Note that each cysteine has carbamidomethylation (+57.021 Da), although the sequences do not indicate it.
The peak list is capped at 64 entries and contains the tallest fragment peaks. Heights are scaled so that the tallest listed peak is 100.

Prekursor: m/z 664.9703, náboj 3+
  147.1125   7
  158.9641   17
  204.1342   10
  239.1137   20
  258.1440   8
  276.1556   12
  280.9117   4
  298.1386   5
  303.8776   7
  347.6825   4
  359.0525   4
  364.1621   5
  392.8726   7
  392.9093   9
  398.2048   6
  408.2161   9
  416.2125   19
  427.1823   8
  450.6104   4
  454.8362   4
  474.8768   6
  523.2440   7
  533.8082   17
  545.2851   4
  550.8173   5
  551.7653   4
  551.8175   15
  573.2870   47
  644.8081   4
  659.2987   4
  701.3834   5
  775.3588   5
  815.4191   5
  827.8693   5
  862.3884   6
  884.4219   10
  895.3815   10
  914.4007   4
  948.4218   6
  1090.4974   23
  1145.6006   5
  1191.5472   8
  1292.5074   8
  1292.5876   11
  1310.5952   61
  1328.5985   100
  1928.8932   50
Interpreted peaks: 147.1125 = y1 +K; 276.1556 = y2 +E; 573.2870 = y5 +PAE; 701.3834 = y6 +K; 815.4191 = y7 +N; 408.2161 = y7(2+); 523.2440 = y9(2+) +DD; 545.2851 = b4; 948.4218 = b9; 1292.5074 = b12 +DDN; 258.1440 = y2-18; 884.4219 = b9-64; 659.2987 = parent-17(3+); 298.1386 = internal-PAE; 427.1823 = internal-PAEE
Peptide candidates:
- IRM(+15.99)QSSGGDDDNKPAEEK, probability 90%
PTMs: oxidation on M3 | Chemical formula: C78H129N25O34S | Calculated mass: 1991.8854 Da | Mass error: +1.8 ppm | Bonds covered: 7 of 17 | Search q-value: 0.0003 | From protein: Monovalent cation/proton antiporter-2 family protein (NVIE_020730, A0A060HLG2) | Position in protein: 406-423 | Order taken from the database: I1-Q4, S5-D9, P14-E16

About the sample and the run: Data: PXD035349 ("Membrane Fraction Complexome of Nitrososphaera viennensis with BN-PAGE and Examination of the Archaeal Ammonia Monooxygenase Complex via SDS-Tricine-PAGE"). Organism(s): Nitrososphaera viennensis EN76. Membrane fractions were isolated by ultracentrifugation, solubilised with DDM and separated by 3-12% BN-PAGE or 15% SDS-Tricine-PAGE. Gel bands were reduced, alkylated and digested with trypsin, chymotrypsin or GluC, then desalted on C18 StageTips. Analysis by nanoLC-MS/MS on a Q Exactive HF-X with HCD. Sample details: strain: EN76; material: membrane fraction; medium: freshwater medium with ammonium chloride and pyruvate; setting: continuous bioreactor culture; extract: n-dodecyl-beta-D-maltoside solubilised membrane proteins, gel bands. The digestion used trypsin. Note that fragments of known charge are reported as if singly charged.